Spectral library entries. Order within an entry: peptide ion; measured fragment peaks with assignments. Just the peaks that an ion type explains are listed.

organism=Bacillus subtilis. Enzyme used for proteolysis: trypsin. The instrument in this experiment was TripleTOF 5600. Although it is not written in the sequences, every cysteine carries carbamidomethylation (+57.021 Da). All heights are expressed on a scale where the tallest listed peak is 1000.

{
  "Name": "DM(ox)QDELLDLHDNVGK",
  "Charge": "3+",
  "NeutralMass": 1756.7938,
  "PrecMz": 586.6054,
  "mass_to_charge": [147.110, 263.064, 303.198, 373.118, 532.265, 669.332, 782.424, 1010.541],
  "height": [627, 800, 703, 738, 800, 902, 700, 1000],
  "assignment": ["y1+", "b2+", "y3+", "b3-H2O+", "y5+", "y6+", "y7+", "y9+"]
}
Chance of being right: 99%

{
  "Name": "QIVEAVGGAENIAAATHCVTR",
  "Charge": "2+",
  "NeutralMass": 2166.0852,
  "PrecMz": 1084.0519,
  "mass_to_charge": [175.119, 214.155, 224.138, 228.135, 229.118, 242.150, 299.171, 300.155, 323.208, 324.192, 453.237, 535.268, 541.292, 672.325, 773.374, 844.405, 915.444, 986.487, 1213.605, 1342.659, 1470.719, 1471.723, 1527.744, 1626.833],
  "height": [164, 471, 88, 137, 207, 172, 109, 410, 109, 205, 182, 126, 132, 140, 176, 189, 397, 584, 177, 346, 205, 218, 1000, 253],
  "assignment": ["y1+", "a2+", "b2-H2O+", "int(NI)", "int(VE)", "b2+", "int(NIA)", "int(VEA)", "b3-H2O+", "b3-NH3+", "b4-NH3+", "y4+", "b5+", "y5+", "y6+", "y7+", "y8+", "y9+", "y11+", "y12+", "y14+", "y14+ isotope", "y15+", "y16+"]
}
Chance of being right: 99%